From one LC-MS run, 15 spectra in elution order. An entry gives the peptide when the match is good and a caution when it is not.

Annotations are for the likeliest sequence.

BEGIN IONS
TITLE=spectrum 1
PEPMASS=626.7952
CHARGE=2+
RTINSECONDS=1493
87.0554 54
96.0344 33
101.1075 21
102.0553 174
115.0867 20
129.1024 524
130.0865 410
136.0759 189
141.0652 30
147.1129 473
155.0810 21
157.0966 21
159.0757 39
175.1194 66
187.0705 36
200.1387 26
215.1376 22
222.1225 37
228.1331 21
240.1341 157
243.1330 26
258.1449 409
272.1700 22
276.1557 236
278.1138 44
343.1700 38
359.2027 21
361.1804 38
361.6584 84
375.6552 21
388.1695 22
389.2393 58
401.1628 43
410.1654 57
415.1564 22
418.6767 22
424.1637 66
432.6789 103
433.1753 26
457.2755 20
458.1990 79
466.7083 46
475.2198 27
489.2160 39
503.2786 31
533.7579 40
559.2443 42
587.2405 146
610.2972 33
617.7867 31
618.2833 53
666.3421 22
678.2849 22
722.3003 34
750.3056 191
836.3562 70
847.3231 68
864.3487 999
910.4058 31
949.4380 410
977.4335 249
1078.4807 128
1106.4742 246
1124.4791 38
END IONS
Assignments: 147.1129 = y1 +K; 276.1557 = y2 +E; 389.2393 = y3 +I; 503.2786 = y4 +N; 666.3421 = y5 +Y; 910.4058 = y7 +DE; 533.7579 = y8 2+ +R; 187.0705 = b2 +GE; 343.1700 = b3 +R; 458.1990 = b4 +D; 587.2405 = b5 +E; 750.3056 = b6 +Y; 375.6552 = b6 2+; 864.3487 = b7 +N; 432.6789 = b7 2+; 977.4335 = b8 +I; 489.2160 = b8 2+; 1106.4742 = b9 +E; 129.1024 = y1-H2O; 130.0865 = y1-NH3; 258.1449 = y2-H2O; 847.3231 = b7-NH3; 424.1637 = b7-NH3 2+; 159.0757 = a2; 559.2443 = a5; 836.3562 = a7; 949.4380 = a8; 1078.4807 = a9; 617.7867 = prec-H2O 2+; 618.2833 = prec-NH3 2+; 200.1387 = int NI-CO; 215.1376 = int IE-CO; 228.1331 = int NI; 243.1330 = int IE; 278.1138 = int YN; 87.0554 = immonium N; 101.1075 = immonium K; 102.0553 = immonium E; 136.0759 = immonium Y
Best hit: GERDEYNIEK, probability 0.99
Mass error: +2.2 ppm | Cleavages seen: 8 of 9 | Species: Streptomyces peucetius

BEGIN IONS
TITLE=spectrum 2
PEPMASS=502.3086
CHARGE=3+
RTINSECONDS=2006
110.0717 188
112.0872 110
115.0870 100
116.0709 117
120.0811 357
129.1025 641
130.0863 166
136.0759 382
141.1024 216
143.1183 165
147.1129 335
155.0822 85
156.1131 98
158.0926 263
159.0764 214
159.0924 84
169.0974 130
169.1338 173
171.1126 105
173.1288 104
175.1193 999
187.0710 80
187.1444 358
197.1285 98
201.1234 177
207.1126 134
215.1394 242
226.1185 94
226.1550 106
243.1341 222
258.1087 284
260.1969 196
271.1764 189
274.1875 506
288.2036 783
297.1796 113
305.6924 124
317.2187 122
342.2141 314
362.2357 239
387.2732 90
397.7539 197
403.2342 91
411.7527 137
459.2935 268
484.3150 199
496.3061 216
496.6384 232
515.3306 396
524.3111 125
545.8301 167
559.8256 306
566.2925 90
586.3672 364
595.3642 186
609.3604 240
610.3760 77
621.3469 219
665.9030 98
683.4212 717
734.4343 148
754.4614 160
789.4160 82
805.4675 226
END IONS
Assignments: no assignments
Best hit: not identified

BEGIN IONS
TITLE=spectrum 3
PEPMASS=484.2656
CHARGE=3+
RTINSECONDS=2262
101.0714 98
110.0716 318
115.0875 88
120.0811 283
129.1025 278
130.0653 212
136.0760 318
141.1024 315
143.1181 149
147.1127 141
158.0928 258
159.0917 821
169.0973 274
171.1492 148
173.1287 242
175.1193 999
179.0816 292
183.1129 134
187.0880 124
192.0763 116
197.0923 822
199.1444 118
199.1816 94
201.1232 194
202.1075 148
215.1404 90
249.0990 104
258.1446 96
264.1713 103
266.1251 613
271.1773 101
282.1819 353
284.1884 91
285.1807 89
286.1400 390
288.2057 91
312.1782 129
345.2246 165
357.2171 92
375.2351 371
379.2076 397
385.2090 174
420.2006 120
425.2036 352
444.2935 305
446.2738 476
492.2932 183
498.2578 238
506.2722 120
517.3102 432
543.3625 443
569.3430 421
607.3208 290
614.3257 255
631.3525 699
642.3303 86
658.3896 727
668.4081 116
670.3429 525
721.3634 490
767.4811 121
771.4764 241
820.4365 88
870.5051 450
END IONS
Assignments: 175.1193 = y1 +R; 288.2057 = y2 +L; 375.2351 = y3 +S; 446.2738 = y4 +A; 517.3102 = y5 +A; 631.3525 = y6 +N; 266.1251 = b2 +[Carbamidomethyl]-AH; 379.2076 = b3 +L; 492.2932 = b4 +L; 607.3208 = b5 +D; 721.3634 = b6 +N; 820.4365 = b7 +V; 158.0928 = y1-NH3; 271.1773 = y2-NH3; 614.3257 = y6-NH3; 101.0714 = a1; 110.0716 = immonium H
Best hit: [Carbamidomethyl]-AHLLDNVNAASLR, probability 0.60 / AH[Carbamidomethyl]LLDNVNAASLR, probability 0.15
Same sequence; the site is what is uncertain.

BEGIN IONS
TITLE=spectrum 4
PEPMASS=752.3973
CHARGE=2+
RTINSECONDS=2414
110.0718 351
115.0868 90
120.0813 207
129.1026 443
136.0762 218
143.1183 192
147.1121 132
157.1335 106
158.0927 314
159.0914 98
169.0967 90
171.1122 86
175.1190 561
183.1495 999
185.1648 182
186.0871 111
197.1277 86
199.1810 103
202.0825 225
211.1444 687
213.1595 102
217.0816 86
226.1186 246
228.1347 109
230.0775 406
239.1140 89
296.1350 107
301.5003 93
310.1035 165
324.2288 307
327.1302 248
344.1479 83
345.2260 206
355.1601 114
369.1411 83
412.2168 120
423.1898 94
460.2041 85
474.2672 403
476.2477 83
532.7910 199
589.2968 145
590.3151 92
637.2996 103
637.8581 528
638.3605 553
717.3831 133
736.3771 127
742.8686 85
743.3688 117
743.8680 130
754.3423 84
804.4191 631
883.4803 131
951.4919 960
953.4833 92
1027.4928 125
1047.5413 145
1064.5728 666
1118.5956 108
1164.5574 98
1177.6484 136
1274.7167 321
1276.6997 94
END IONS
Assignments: 175.1190 = y1 +R; 345.2260 = y3 +GI; 474.2672 = y4 +E; 589.2968 = y5 +D; 717.3831 = y6 +K; 804.4191 = y7 +S; 951.4919 = y8 +F; 476.2477 = y8 2+; 1064.5728 = y9 +L; 532.7910 = y9 2+; 1177.6484 = y10 +I; 1274.7167 = y11 +P; 637.8581 = y11 2+; 230.0775 = b2 +[Carbamidomethyl]-GD; 327.1302 = b3 +P; 158.0927 = y1-NH3; 1047.5413 = y9-NH3; 202.0825 = a2; 143.1183 = int GI-CO; 171.1122 = int GI; 183.1495 = int PI-CO; 211.1444 = int PI; 324.2288 = int PIL; 460.2041 = int SKDE; 120.0813 = immonium F; 638.3605 = y11 2+ iso1
Best hit: [Carbamidomethyl]-GDPILFSKDEGIR, probability 0.60 / GD[Carbamidomethyl]PILFSKDEGIR, probability 0.10
Same sequence; the site is what is uncertain.

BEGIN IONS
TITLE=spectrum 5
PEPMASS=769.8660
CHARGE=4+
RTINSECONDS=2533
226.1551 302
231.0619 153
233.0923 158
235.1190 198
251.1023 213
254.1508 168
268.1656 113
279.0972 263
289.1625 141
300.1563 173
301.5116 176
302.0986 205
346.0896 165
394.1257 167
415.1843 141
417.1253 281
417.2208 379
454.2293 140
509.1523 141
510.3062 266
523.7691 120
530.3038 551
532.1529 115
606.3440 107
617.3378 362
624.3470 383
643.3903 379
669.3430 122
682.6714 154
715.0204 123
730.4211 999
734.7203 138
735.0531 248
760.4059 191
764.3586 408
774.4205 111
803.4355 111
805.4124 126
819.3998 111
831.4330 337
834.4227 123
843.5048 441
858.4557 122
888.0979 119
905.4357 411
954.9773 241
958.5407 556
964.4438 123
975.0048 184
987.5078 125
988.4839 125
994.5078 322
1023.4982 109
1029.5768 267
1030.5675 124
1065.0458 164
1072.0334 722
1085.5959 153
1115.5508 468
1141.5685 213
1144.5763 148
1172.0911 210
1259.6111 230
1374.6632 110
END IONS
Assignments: 530.3038 = y5; 617.3378 = y6 +S; 523.7691 = y10 2+; 819.3998 = y15 2+; 905.4357 = y17 2+ +TA; 954.9773 = y18 2+ +V; 1023.4982 = y19 2+ +H; 682.6714 = y19 3+; 1072.0334 = y20 2+ +P; 715.0204 = y20 3+; 1115.5508 = y21 2+ +S; 1172.0911 = y22 2+ +L; 805.4124 = y23 3+ +A; 834.4227 = y24 3+ +S; 964.4438 = y27 3+ +DDC[Carbamidomethyl]; 300.1563 = b3 +LAD; 415.1843 = b4 +D; 302.0986 = int ADD
Best hit: LADDC[Carbamidomethyl]SALSPHVTALYEADRTGDSAGQVR at M+1, probability 0.99
Cleavages seen: 15 of 28

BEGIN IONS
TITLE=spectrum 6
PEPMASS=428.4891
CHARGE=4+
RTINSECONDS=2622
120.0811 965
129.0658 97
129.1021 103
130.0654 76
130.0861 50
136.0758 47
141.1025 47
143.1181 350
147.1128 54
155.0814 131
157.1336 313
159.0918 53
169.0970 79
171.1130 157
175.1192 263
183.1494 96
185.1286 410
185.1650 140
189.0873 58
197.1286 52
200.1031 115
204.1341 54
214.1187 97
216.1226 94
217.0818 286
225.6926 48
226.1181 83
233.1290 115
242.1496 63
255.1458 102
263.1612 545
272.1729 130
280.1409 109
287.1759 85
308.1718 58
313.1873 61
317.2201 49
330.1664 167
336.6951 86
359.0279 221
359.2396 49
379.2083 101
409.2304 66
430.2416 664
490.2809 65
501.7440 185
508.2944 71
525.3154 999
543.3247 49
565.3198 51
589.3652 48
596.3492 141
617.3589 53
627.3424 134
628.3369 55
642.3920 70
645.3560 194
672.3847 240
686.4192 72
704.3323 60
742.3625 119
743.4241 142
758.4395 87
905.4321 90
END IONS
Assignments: 147.1128 = y1 +K; 317.2201 = y3 +VA; 525.3154 = y5 +AH; 263.1612 = y5 2+; 596.3492 = y6 +A; 704.3323 = b6; 501.7440 = b10 2+; 129.1021 = y1-H2O; 130.0861 = y1-NH3; 508.2944 = y5-NH3; 200.1031 = int AGA; 242.1496 = int AVA; 280.1409 = int AAH; 308.1718 = int AHV; 313.1873 = int AGAL; 379.2083 = int AAHV; 120.0811 = immonium F
Best hit: [Carbamidomethyl]-GDKFQAVAGALAAHVAK, probability 0.30 / GDK[Carbamidomethyl]FQAVAGALAAHVAK, probability 0.05
Same sequence; the site is what is uncertain.

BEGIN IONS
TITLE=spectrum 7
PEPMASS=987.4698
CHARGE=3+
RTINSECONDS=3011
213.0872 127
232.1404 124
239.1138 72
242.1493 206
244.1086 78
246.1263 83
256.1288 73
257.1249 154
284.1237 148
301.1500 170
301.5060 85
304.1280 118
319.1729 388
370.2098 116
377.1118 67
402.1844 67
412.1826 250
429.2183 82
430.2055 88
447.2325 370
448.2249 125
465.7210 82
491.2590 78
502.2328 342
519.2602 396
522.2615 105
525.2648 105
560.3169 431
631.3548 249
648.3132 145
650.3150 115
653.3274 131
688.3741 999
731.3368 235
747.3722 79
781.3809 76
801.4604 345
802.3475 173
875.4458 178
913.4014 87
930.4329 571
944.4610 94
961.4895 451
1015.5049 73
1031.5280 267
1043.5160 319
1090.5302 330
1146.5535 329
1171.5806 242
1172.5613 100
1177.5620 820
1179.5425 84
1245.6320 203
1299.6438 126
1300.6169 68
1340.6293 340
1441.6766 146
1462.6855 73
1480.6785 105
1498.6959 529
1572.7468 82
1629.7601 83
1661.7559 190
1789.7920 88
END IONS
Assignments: 232.1404 = y2 +GR; 319.1729 = y3 +S; 447.2325 = y4 +Q; 560.3169 = y5 +L; 631.3548 = y6 +A; 688.3741 = y7 +G; 801.4604 = y8 +L; 961.4895 = y9 +C[Carbamidomethyl]; 1090.5302 = y10 +E; 1177.5620 = y11 +S; 1340.6293 = y12 +Y; 1441.6766 = y13 +T; 1498.6959 = y14 +G; 1661.7559 = y15 +Y; 301.1500 = b2 +[Carbamidomethyl]-KD; 448.2249 = b3 +F; 519.2602 = b4 +A; 731.3368 = b6 +PD; 930.4329 = b8 +AQ; 465.7210 = b8 2+; 1043.5160 = b9 +L; 522.2615 = b9 2+; 1171.5806 = b10 +Q; 1299.6438 = b11 +Q; 650.3150 = b11 2+; 1462.6855 = b12 +Y; 429.2183 = y4-H2O; 944.4610 = y9-NH3; 1480.6785 = y14-H2O; 284.1237 = b2-NH3; 430.2055 = b3-H2O; 502.2328 = b4-NH3; 913.4014 = b8-NH3; 491.2590 = a4; 213.0872 = int PD; 242.1493 = int QL; 257.1249 = int QQ; 370.2098 = int QLQ; 377.1118 = int SEC[Carbamidomethyl]; 402.1844 = int C[Carbamidomethyl]LGA; 412.1826 = int PDAQ; 525.2648 = int PDAQL; 653.3274 = int PDAQLQ
Best hit: [Carbamidomethyl]-KDFAPDAQLQQYGTYSEC[Carbamidomethyl]LGALQSGR, probability 0.70

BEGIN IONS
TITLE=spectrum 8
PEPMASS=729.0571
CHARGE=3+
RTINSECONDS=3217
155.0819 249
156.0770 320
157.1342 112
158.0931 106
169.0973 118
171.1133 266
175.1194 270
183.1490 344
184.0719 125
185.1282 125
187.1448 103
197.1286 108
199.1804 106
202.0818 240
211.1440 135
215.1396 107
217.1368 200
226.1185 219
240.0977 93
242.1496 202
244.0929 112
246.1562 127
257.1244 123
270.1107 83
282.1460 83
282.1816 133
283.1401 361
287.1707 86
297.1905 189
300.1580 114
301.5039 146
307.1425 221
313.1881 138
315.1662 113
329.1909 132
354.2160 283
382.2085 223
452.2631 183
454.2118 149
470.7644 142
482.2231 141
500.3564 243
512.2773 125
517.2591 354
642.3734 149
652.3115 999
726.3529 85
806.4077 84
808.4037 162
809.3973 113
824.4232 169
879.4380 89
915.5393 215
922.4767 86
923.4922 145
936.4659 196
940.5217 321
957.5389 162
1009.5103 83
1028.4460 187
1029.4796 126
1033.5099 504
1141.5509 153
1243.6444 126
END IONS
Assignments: 307.1425 = y2 +C[Carbamidomethyl]K; 454.2118 = y3 +F; 652.3115 = y5 +PT; 808.4037 = y7 +GV; 879.4380 = y8 +A; 936.4659 = y9 +G; 1033.5099 = y10 +P; 517.2591 = y10 2+; 1243.6444 = y12 +PL; 185.1282 = b2 +AL; 313.1881 = b3 +Q; 512.2773 = b5 +QA; 824.4232 = b9-H2O; 923.4922 = b10-H2O; 157.1342 = a2; 226.1185 = int PGA; 283.1401 = int PGAG; 382.2085 = int PGAGV
Best hit: ALQQASGSVVPLPGAGVPTFC[Carbamidomethyl]K at M+1, probability 0.99
Cleavages seen: 11 of 21 | Species: Streptomyces peucetius

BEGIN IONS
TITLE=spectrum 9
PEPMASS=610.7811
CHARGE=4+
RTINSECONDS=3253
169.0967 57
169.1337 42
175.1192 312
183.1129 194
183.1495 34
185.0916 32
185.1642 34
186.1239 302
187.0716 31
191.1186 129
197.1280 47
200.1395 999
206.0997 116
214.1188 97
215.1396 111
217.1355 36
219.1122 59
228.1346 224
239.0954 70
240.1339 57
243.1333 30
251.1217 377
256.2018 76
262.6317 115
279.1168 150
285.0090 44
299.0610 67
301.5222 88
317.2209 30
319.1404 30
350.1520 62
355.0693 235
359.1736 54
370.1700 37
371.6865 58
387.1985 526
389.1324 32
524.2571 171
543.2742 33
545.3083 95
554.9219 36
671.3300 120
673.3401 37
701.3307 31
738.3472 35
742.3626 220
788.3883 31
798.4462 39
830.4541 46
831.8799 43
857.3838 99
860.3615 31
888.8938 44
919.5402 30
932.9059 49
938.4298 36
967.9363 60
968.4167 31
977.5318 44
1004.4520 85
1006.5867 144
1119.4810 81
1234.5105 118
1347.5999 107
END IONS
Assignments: 175.1192 = y1 +R; 387.1985 = y3 +PD; 524.2571 = y4 +H; 262.6317 = y4 2+; 671.3300 = y5 +F; 742.3626 = y6 +A; 371.6865 = y6 2+; 857.3838 = y7 +D; 1004.4520 = y8 +F; 1119.4810 = y9 +D; 1234.5105 = y10 +D; 1347.5999 = y11 +L; 738.3472 = y12 2+ +K; 888.8938 = y15 2+ +N[Deamidated]GE; 967.9363 = y17 2+ +AS; 228.1346 = b2 +NI; 359.1736 = b3 +M; 370.1700 = y3-NH3; 200.1395 = a2; 187.0716 = int GE; 191.1186 = int FA-CO; 219.1122 = int FA; 251.1217 = int MF-CO; 279.1168 = int MF; 350.1520 = int MFA; 389.1324 = int SN[Deamidated]GE
Best hit: NIMFASN[Deamidated]GEKLDDFDAFHPDR, probability 0.90
Mass error: +6.2 ppm | Cleavages seen: 15 of 20

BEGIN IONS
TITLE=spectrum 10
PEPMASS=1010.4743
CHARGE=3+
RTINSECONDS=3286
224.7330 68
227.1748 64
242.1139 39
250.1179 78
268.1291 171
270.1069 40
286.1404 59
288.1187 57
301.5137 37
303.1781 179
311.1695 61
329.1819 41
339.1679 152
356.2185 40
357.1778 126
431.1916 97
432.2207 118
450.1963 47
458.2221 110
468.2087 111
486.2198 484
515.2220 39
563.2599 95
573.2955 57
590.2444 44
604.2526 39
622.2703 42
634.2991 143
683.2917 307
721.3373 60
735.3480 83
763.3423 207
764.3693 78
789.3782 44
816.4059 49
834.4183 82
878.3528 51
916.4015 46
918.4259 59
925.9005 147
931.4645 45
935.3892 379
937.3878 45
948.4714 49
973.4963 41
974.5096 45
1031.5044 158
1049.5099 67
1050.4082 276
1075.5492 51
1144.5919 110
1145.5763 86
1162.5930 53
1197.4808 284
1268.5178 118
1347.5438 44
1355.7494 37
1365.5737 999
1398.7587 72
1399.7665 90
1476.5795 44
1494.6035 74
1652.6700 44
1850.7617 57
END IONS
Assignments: 303.1781 = y2 +QR; 432.2207 = y3 +E; 563.2599 = y4 +M; 634.2991 = y5 +A; 763.3423 = y6 +E; 878.3528 = y7 +D; 935.3892 = y8 +G; 1050.4082 = y9 +D; 1197.4808 = y10 +F; 1268.5178 = y11 +A; 1365.5737 = y12 +P; 683.2917 = y12 2+; 1494.6035 = y13 +E; 1652.6700 = y15 +SA; 227.1748 = b2 +LL; 356.2185 = b3 +E; 735.3480 = b6 +TDY; 834.4183 = b7 +V; 948.4714 = b8 +N; 1049.5099 = b9 +T; 1162.5930 = b10 +I; 590.2444 = y10-H2O 2+; 1347.5438 = y12-H2O; 1476.5795 = y13-H2O; 816.4059 = b7-H2O; 1031.5044 = b9-H2O; 1144.5919 = b10-H2O; 1145.5763 = b10-NH3; 270.1069 = int SAE-H2O; 288.1187 = int SAE; 311.1695 = int NTI-H2O; 329.1819 = int NTI; 431.1916 = int PAFD
Best hit: LLETDYVNTIP[Oxidation]TSAEPAFDGDEAMEQR at M+1, probability 0.90
Cleavages seen: 20 of 26

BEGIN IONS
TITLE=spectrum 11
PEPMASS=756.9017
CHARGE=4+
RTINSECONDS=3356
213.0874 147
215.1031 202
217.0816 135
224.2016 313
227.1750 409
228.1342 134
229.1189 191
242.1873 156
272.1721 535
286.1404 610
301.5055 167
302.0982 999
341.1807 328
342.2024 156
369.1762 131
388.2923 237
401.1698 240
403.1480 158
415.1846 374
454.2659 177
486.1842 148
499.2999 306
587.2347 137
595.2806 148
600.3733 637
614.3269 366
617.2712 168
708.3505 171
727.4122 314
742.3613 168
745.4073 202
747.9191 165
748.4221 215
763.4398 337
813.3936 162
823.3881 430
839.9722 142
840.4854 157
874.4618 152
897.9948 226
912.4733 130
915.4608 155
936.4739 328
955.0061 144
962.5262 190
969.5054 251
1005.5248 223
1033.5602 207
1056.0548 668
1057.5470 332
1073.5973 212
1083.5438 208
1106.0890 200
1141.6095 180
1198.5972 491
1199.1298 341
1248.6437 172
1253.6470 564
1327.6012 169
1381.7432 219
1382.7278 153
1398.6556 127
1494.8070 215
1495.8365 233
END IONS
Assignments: 388.2923 = y3 +KLK; 600.3733 = y5 +PD; 763.4398 = y6 +Y; 962.5262 = y8 +AQ; 1033.5602 = y9 +A; 1253.6470 = y11 +GY; 1381.7432 = y12 +K; 1494.8070 = y13 +L; 747.9191 = y13 2+; 839.9722 = y15 2+ +AI; 955.0061 = y17 2+ +DD; 1005.5248 = y18 2+ +T; 1056.0548 = y19 2+ +T; 1198.5972 = y22 2+ +DAV; 227.1750 = b2 +LL; 342.2024 = b3 +D; 742.3613 = b7; 813.3936 = b8 +A; 912.4733 = b9 +V; 242.1873 = y2-H2O; 874.4618 = y7-NH3; 1057.5470 = b21-H2O 2+; 286.1404 = int LDG; 302.0982 = int DGE; 341.1807 = int PDK; 403.1480 = int TDDA; 415.1846 = int LDGE; 454.2659 = int PDKL; 748.4221 = y13 2+ iso1
Best hit: LLDGEVDAVTTDDAILKGYAAQYPDKLK at M+2, probability 0.99
Cleavages seen: 17 of 27

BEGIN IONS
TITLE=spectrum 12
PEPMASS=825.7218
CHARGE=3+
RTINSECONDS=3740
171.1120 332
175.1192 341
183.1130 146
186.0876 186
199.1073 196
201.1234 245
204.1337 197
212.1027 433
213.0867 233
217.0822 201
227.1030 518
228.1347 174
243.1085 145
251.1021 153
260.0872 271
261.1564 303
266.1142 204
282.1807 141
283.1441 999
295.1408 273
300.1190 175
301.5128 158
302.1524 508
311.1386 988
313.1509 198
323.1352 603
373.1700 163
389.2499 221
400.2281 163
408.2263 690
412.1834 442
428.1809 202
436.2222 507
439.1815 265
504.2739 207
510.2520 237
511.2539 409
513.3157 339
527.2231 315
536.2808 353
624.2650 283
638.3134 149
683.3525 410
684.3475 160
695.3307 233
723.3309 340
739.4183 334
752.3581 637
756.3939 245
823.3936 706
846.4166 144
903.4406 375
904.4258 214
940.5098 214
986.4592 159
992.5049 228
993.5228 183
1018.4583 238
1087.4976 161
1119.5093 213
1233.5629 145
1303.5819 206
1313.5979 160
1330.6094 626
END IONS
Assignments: 510.2520 = y4; 638.3134 = y5 +Q; 695.3307 = y6 +G; 752.3581 = y7 +G; 823.3936 = y8 +A; 986.4592 = y9 +Y; 1087.4976 = y10 +T; 1303.5819 = y12 +TD; 171.1120 = b2 +VA; 302.1524 = b3 +M; 511.2539 = y4 iso1
Best hit: VAMMIN[Deamidated]GPWAVTDTYAGGQFTDK at M+1, probability 0.90
Cleavages seen: 10 of 22

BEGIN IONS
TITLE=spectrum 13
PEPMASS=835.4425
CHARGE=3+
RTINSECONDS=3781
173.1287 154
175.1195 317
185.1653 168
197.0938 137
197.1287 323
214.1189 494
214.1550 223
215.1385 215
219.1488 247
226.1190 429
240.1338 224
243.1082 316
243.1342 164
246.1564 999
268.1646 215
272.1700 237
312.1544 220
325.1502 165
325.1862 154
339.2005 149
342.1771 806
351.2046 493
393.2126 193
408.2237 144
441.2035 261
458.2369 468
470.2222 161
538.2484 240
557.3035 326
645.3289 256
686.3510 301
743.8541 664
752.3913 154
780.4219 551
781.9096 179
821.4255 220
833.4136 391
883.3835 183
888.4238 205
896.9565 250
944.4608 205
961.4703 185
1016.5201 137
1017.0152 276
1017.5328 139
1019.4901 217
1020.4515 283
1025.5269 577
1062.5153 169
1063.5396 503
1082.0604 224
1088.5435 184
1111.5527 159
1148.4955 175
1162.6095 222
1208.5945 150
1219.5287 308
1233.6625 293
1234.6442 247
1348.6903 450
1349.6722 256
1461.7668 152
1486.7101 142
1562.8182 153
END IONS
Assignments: 351.2046 = y3 +GFK; 821.4255 = y7; 1063.5396 = y9 +EL; 1162.6095 = y10 +V; 1233.6625 = y11 +A; 1348.6903 = y12 +D; 1461.7668 = y13 +L; 1562.8182 = y14 +T; 781.9096 = y14 2+; 896.9565 = y16 2+ +TE; 1025.5269 = y19 2+ +GSL; 1082.0604 = y20 2+ +I; 214.1189 = b2 +VN; 342.1771 = b3 +Q; 1016.5201 = y19-H2O 2+; 1017.0152 = y19-NH3 2+; 197.0938 = b2-NH3; 325.1502 = b3-NH3
Best hit: VNQIGSLTETLDAVELAQRN[Deamidated]GFK, probability 0.95
Mass error: +5.5 ppm | Cleavages seen: 12 of 22 | Species: Streptomyces peucetius

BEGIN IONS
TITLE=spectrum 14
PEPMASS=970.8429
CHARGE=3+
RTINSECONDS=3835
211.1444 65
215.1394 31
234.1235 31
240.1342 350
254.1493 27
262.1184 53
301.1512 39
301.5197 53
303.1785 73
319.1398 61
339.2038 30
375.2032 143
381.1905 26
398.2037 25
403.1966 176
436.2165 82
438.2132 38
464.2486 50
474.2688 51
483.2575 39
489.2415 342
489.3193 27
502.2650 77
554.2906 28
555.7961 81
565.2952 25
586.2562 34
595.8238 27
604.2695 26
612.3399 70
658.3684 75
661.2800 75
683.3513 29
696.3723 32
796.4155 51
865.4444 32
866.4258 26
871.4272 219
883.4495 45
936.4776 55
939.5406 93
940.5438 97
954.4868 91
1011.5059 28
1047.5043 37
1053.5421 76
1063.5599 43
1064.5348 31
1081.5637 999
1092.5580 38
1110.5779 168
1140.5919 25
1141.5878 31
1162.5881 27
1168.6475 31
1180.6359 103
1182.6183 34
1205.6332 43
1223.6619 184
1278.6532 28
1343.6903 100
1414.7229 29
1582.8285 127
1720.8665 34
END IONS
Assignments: 464.2486 = y4; 658.3684 = y6 +PP; 939.5406 = y9 +PAL; 1162.5881 = y22 2+; 883.4495 = b8; 1011.5059 = b9 +Q; 398.2037 = b7-NH3 2+; 865.4444 = b8-H2O; 866.4258 = b8-NH3; 554.2906 = b10-NH3 2+; 1278.6532 = b12-H2O; 940.5438 = y9 iso1
Best hit: QALDRDLAQLTAESEVVEPALPPAFAR at M+3, probability 0.50 / QALDRDLAQ[Deamidated]LTAESEVVEPALPPAFAR at M+2, probability 0.10
The 1 Da shift has two readings: isotope or deamidation.

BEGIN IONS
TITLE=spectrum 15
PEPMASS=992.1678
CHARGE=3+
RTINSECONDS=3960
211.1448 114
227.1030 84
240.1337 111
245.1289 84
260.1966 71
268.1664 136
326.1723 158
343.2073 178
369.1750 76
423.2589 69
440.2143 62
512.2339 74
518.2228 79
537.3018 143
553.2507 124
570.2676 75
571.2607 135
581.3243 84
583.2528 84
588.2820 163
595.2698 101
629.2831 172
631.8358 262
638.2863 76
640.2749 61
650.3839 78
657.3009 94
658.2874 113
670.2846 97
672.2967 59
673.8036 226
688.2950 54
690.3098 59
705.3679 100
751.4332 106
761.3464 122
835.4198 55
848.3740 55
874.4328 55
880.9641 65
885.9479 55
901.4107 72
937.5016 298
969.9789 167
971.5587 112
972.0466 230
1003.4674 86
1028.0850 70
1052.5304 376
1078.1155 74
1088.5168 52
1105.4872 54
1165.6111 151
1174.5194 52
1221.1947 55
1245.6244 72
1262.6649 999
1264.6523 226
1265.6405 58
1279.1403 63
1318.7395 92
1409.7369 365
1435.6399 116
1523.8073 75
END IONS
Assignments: 260.1966 = y2 +LK; 423.2589 = y3 +Y; 537.3018 = y4 +N; 650.3839 = y5 +L; 751.4332 = y6 +T; 937.5016 = y8 +GE; 1052.5304 = y9 +D; 1165.6111 = y10 +I; 1262.6649 = y11 +P; 631.8358 = y11 2+; 1409.7369 = y12 +F; 705.3679 = y12 2+; 588.2820 = b6; 1245.6244 = y11-NH3; 268.1664 = b3-H2O; 440.2143 = b5-NH3; 570.2676 = b6-H2O; 571.2607 = b6-NH3; 657.3009 = b7-H2O; 658.2874 = b7-NH3; 211.1448 = int PI; 245.1289 = int FP; 326.1723 = int PID; 512.2339 = int PIDGE
Best hit: ATIGNMSP[Oxidation]EFGSTAAIFPIDGETLNYLK at M+1, probability 0.80 / ATIGNM[Oxidation]SPEFGSTAAIFPIDGETLNYLK at M+1, probability 0.05
Same sequence; the site is what is uncertain.

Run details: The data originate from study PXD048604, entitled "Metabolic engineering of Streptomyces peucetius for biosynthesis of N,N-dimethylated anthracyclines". Sample from Streptomyces peucetius subsp. caesius. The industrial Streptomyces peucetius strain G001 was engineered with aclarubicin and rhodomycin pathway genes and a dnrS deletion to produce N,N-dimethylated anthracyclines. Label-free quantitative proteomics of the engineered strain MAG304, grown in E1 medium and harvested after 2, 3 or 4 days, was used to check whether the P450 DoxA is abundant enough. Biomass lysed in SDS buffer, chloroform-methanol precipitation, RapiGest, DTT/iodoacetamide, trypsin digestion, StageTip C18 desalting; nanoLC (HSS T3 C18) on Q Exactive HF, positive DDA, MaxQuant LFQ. Proteins were digested with trypsin. The fragmentation method was HCD, and the measurements were made on Q Exactive HF.